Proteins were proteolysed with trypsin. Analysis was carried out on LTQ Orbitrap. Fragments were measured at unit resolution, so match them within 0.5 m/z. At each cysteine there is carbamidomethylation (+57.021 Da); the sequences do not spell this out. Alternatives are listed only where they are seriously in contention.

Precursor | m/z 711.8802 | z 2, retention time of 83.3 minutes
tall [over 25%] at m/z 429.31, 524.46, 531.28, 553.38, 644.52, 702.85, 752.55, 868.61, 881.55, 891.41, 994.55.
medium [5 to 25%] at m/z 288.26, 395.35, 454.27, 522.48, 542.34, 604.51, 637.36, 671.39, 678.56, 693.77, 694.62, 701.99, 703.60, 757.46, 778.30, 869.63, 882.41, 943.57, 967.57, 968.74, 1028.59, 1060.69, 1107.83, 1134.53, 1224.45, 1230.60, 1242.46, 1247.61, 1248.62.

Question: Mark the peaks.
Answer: 395.35 = y3 +TLR[+6.0201], 637.36 = y5 +LE, 752.55 = y6 +D, 881.55 = y7 +E, 994.55 = y8 +L, 1107.83 = y9 +I, 429.31 = b4, 542.34 = b5 +L, 671.39 = b6 +E, 1028.59 = b9 +DLE, 288.26 = a3, 524.46 = y4 or b5-H2O, 702.85 = precursor-H2O 2+, 882.41 = y7 13C

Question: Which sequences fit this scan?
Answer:
  NSNILEDLETLR[+6.0201] - almost certain